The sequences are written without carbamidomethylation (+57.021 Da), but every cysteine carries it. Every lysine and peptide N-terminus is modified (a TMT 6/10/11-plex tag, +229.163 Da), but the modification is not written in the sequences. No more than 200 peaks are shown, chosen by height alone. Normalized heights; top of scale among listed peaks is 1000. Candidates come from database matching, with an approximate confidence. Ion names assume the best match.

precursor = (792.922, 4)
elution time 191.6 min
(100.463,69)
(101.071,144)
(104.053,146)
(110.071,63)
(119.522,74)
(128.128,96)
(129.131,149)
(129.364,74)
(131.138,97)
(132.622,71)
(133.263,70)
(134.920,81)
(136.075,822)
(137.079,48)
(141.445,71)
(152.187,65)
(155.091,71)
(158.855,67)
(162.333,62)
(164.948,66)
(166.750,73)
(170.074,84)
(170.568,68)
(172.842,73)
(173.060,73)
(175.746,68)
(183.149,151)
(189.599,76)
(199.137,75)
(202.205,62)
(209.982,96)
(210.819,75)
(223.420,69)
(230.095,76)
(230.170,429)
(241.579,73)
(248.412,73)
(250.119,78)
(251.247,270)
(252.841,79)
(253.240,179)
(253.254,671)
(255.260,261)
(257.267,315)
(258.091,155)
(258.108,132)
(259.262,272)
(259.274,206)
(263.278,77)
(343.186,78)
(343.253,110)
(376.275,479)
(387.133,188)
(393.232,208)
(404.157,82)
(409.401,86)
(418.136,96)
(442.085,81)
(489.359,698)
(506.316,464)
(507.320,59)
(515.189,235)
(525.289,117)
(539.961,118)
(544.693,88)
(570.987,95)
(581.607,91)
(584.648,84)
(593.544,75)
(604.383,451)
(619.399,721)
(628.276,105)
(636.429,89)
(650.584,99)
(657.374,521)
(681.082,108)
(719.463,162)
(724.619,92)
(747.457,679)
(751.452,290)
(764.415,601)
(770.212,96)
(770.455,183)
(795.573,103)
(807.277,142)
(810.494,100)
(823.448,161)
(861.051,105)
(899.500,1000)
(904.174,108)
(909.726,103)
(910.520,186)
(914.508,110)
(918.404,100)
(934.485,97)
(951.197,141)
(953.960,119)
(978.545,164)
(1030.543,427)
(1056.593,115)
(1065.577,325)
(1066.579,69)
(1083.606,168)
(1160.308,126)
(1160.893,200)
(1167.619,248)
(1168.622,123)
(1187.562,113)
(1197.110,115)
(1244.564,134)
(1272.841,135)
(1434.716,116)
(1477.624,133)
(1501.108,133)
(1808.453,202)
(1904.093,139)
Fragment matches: {"376.275": "y1 +K", "489.359": "y2 +I", "604.383": "y3 +D", "764.415": "y4 +C", "978.545": "y6 +TL", "1065.577": "y7 +S", "393.232": "b1 +Y", "506.316": "b2 +L", "619.399": "b3 +L", "747.457": "b4 +Q", "910.520": "b5 +Y", "1167.619": "b7 +QE", "719.463": "a4", "387.133": "int PCE", "418.136": "int CEQ", "515.189": "int PCEQ", "628.276": "int PCEQL", "101.071": "Imm-Q", "136.075": "Imm-Y", "230.170": "tag ion", "128.128": "reporter ion", "129.131": "reporter ion", "131.138": "reporter ion", "137.079": "Imm-Y+i", "507.320": "b2+i", "1066.579": "y7+i", "1168.622": "b7+i"}
Top hit: YLLQYQEPIPCEQLVSTLCDIK - very strong, 99%
Modified residues: only the fixed ones | Elemental formula: C137[13C]8H232N30[15N]2O42S2 | Share of listed intensity explained: 40% | Bond coverage: 12 of 21 | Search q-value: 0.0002 | Observed mass: 3167.659 Da
Probable second peptide in the scan: IAQDLEMYGVNYFDIK (3+), giving b4 657.374, y4 751.452, b5 770.455, b6 899.500, y5 914.508, b7 1030.543

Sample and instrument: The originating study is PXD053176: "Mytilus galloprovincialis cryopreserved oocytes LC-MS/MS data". Source species: Mytilus galloprovincialis. Conditions of this sample: material: oocytes; multiplexed conditions: seawater control, DMSO 1.5 M, ethylene glycol 1.5 M, each cryoprotectant with flash freezing or monitored slow freezing; fraction: 5. Proteolysis was carried out with trypsin. For these measurements the instrument was LTQ Orbitrap Elite.